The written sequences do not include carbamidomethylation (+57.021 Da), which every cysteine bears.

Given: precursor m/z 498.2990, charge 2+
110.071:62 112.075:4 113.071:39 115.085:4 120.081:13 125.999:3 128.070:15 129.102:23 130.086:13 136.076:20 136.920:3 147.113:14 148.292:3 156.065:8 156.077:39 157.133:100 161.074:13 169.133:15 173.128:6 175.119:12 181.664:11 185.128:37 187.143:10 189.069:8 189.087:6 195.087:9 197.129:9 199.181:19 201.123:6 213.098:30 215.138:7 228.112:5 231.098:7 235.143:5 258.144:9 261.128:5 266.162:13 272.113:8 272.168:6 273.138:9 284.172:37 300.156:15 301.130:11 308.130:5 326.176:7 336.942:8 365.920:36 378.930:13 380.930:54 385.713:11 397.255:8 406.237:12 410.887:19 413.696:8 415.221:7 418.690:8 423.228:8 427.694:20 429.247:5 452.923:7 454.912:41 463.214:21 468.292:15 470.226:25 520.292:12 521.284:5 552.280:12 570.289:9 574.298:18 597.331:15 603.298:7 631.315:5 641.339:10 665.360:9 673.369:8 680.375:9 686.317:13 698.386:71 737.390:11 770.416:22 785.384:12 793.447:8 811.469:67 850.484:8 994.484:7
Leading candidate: AIITEALHK, high, 99%
Mods: none
Chemical formula: C45H78N12O13
Calculated mass: 994.5811 Da
Cleavages seen: 7 of 8
Protein match: Phenolphthiocerol/phthiocerol polyketide synthase subunit C (ppsC, P96202)
Measured neutral mass: 994.583 Da
Residues whose order the peaks leave open: A1-I2
Annotation: 157.13 = a2 | 698.39 = y6 | 811.47 = y7 | 110.07 = imm. H | 185.13 = b2 | 284.17 = y2 | 129.10 = y1-H2O | 597.33 = y5 | 468.29 = y4 | 147.11 = y1 | 130.09 = y1-NH3 | 266.16 = y2-H2O | 406.24 = y7^2 | 680.38 = y6-H2O | 397.26 = y3 | 415.22 = ITEA internal

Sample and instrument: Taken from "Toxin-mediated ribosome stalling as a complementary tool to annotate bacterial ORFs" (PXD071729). Species of origin: Mycobacterium tuberculosis H37Rv. Proteolysis: trypsin. Spectrometer: Orbitrap Eclipse.